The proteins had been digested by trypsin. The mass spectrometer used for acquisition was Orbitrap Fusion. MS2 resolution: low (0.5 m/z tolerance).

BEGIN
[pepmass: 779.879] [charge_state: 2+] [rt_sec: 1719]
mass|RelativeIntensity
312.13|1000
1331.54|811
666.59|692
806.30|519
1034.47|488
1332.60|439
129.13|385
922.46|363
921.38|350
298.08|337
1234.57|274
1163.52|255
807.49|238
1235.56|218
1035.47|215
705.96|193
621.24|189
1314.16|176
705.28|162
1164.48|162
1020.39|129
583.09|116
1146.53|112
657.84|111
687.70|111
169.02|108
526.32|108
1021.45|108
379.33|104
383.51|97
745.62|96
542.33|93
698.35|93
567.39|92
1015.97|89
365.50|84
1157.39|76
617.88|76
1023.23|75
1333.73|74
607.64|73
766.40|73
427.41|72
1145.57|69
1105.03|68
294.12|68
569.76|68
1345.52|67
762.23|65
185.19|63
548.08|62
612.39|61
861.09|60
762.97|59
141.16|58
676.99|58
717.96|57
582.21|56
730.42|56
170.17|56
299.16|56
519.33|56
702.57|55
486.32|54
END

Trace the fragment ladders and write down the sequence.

Precursor record: m/z 779.879 | charge 2+ | neutral mass 1557.743 Da.

Reading the y ions from the C-terminus, with water plus a proton (19.018) as the start:
y2 312.13: +293.11 = perhaps H + R (order unknown)
y4 542.33: +230.20 = perhaps D + D, or E + T, or M + V (order unknown)
y5 705.28: +162.95 = Y
y6 806.30: +101.02 = T
y7 921.38: +115.08 = D
y8 1034.47: +113.09 = L/I
y9 1163.52: +129.05 = E
y10 1234.57: +71.05 = A
y11 1331.54: +96.97 = P
From the last y ion up to MH+: 227.21 = perhaps A + R, or K/Q + V, or L/I + N (order unknown)

That gives [227.21 Da]PAELDTY[230.20 Da][293.11 Da]; these steps do not settle the rest. Any L could be I.

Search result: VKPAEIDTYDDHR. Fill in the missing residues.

VK accounts for the 227.21 gap (calc. 227.163).
DD accounts for the 230.20 gap (calc. 230.054).
HR accounts for the 293.11 gap (calc. 293.160).
Peptide mass: 1557.742 Da (calculated).

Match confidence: very strong, 99%
Fragment ions:
294.12 y2-H2O+
312.13 y2+
379.33 b4-NH3+
542.33 y4+
582.21 y9++
617.88 y10++
666.59 y11++
705.28 y5+
730.42 y12++
806.30 y6+
807.49 y6+ isotope
921.38 y7+
1034.47 y8+
1035.47 y8+ isotope
1145.57 y9-H2O+
1146.53 y9-NH3+
1163.52 y9+
1164.48 y9+ isotope
1234.57 y10+
1235.56 y10+ isotope
1331.54 y11+
1332.60 y11+ isotope